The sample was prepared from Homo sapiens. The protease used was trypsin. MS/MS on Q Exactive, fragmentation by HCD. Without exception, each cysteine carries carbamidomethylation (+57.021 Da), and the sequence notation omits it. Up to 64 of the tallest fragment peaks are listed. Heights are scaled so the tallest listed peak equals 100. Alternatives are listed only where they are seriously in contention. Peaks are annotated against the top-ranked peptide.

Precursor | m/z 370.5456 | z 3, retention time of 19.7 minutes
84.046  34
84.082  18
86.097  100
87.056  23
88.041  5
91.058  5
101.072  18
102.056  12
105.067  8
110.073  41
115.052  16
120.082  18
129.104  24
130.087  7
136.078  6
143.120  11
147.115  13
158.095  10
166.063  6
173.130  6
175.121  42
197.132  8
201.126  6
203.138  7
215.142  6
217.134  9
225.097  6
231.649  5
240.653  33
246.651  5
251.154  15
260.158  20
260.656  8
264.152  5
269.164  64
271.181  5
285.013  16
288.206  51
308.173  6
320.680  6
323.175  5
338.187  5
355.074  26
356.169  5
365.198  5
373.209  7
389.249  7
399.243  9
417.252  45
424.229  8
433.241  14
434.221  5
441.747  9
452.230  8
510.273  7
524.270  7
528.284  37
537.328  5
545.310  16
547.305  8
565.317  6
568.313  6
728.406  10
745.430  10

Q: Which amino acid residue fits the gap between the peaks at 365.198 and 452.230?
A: A gap of 87.032 fits serine (S), residue mass 87.032.

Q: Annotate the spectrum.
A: 175.121 = y1; 288.206 = y2; 417.252 = y3; 545.310 = y4; 745.430 = y6; 441.747 = y7++; 115.052 = b2; 365.198 = b4; 452.230 = b5; 565.317 = b6; 158.095 = y1-NH3; 271.181 = y2-NH3; 399.243 = y3-H2O; 528.284 = y4-NH3; 264.152 = y4-H2O++; 728.406 = y6-NH3; 434.221 = b5-H2O; 547.305 = b6-H2O; 338.187 = b7-H2O++; 87.056 = a2; 173.130 = internal SL-CO; 201.126 = internal SL; 251.154 = internal LH; 308.173 = internal GLH; 84.046 = immonium E-H2O; 86.097 = immonium L/I; 101.072 = immonium Q; 102.056 = immonium E; 110.073 = immonium H

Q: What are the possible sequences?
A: GGLHSLQEIR
Confidence: firm
Could also be: -

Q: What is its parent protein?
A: MHC class I polypeptide-related sequence B (MICB, Q29980), residues 108 to 117.